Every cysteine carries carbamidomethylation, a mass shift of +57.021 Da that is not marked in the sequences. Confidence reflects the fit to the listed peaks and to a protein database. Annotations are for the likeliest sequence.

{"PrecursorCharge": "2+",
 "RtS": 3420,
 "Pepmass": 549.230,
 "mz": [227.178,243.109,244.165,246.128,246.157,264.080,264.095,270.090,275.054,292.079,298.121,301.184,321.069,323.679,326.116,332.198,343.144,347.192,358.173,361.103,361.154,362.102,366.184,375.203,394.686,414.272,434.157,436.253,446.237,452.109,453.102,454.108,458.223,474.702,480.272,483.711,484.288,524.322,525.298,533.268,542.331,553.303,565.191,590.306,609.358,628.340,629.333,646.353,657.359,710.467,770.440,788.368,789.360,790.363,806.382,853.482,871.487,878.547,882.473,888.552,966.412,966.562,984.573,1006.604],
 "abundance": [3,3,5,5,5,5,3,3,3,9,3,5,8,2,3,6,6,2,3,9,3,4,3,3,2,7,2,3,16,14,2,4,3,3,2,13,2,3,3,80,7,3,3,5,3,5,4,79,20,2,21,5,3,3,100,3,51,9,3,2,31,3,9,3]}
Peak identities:
* 246.16 = y2+
* 292.08 = b2+
* 321.07 = internal CC
* 323.68 = y6++
* 343.14 = internal CLS-H2O
* 358.17 = y3-NH3+
* 361.15 = internal CLS
* 375.20 = y3+
* 394.69 = y7-H2O++
* 446.24 = y4+
* 452.11 = b3+
* 474.70 = y8-H2O++
* 483.71 = y8++
* 533.27 = y5+
* 565.19 = b4+
* 628.34 = y6-H2O+
* 646.35 = y6+
* 788.37 = y7-H2O+
* 789.36 = y7-NH3+
* 806.38 = y7+
* 966.41 = y8+
Shortlist:
1. MCCLSAEAR, probability 99%
Mods: only the fixed ones | Elemental formula: C41H72N14O15S3 | Calculated monoisotopic mass: 1096.4464 Da | Explained intensity: 61% | Neutral mass: 1096.445 Da
Probably mixed in: IFAVPNQPAILVHTK, 3+, precursor 549.99. Ions: b3+ 332.20, y4+ 484.29, y8+ 878.55, y9+ 1006.60

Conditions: This sample is of Adineta vaga origin. Conditions of this sample: material: whole animal soluble protein extract. The sample was digested using trypsin. Instrument: timsTOF Pro.